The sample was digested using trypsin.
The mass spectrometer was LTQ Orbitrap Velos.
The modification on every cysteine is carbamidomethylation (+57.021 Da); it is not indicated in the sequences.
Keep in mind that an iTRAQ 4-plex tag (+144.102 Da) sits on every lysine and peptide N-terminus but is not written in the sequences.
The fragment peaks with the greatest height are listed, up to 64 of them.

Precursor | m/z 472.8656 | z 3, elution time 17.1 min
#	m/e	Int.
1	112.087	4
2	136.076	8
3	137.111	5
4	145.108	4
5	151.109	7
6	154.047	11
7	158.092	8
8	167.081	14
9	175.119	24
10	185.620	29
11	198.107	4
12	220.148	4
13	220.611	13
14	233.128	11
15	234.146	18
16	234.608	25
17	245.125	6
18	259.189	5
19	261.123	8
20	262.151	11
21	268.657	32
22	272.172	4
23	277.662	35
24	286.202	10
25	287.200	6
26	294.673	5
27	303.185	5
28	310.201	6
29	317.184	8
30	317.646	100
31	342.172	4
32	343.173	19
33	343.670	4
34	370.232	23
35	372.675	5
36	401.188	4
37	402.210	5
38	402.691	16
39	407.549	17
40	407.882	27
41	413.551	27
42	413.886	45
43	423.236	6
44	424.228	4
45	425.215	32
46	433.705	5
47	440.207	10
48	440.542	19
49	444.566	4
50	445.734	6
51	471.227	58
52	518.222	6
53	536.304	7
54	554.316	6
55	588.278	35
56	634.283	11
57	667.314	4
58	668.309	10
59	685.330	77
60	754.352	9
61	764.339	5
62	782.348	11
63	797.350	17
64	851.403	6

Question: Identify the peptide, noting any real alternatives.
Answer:
* RS[+79.9663]PS[+79.9663]PYYSR, probability 0.99

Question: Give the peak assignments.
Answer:
- 112.087: R-NH3 immonium
- 136.076: Y immonium
- 145.108: intact tag
- 151.109: b(1)^2
- 158.092: y(1)-NH3
- 175.119: y(1)
- 185.620: b(2)-H3PO4^2
- 233.128: PY-CO internal
- 234.146: b(3)-H3PO4^2
- 234.608: b(2)^2
- 245.125: y(2)-NH3
- 261.123: PY internal
- 262.151: y(2)
- 317.646: b(4)-H3PO4^2
- 343.173: y(5)^2
- 370.232: b(2)-H3PO4
- 425.215: y(3)
- 440.207: prec-H3PO4^3
- 588.278: y(4)
- 634.283: b(4)-H3PO4
- 667.314: y(5)-H2O
- 668.309: y(5)-NH3
- 685.330: y(5)
- 754.352: y(6)-H3PO4
- 851.403: y(7)-H3PO4

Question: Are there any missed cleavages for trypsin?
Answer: Uncut after R1; total 1.

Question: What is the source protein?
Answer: Transformer-2 protein homolog alpha (TRA2A, Q13595), residues 259 to 267; it is shared, with other genes numbering 1.